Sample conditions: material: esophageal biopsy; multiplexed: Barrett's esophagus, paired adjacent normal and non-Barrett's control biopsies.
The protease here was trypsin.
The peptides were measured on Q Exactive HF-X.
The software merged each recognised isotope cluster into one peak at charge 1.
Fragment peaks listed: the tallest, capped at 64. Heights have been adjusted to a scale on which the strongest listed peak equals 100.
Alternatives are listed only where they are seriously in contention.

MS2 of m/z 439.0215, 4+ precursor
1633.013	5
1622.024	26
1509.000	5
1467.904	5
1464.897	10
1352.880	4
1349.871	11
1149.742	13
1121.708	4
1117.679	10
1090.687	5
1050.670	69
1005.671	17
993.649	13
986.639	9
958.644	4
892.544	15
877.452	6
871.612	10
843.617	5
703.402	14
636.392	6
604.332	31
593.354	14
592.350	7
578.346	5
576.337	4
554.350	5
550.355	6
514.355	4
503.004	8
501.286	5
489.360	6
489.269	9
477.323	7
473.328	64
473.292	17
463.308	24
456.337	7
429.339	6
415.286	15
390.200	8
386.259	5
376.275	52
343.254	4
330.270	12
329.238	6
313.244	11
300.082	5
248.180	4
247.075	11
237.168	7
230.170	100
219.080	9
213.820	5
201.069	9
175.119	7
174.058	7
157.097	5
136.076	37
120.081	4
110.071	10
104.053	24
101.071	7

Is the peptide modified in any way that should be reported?
Yes, modified as follows: a TMT 6/10/11-plex tag on K3, a TMT 6/10/11-plex tag on K6 and a TMT 6/10/11-plex tag on K9.

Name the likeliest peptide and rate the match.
{"MDK(+229.16)VGK(+229.16)YPK(+229.16)": 0.99}

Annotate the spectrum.
104.053: imm M
136.076: imm Y
157.097: internal-VG
219.080: a2+
230.170: whole tag
237.168: y2++
247.075: b2+
376.275: y1+
415.286: internal-GK(+229.16)
473.292: internal-DK(+229.16)
473.328: y2+
503.004: y7+++
514.355: internal-K(+229.16)VG
576.337: a3+
578.346: internal-GK(+229.16)Y
604.332: b3+
636.392: y3+
703.402: b4+
871.612: internal-K(+229.16)VGK(+229.16)
993.649: y4+
1050.670: y5+
1117.679: b6+
1149.742: y6+
1622.024: y8+

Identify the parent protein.
Complement C3 (C3, P01024), residues 680 to 688.

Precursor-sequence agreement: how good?
Error in ppm: -0.4 (calculated m/z 439.0217).

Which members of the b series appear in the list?
b2, b3, b4 and b6.

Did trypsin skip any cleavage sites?
2 found, after K3 and K6.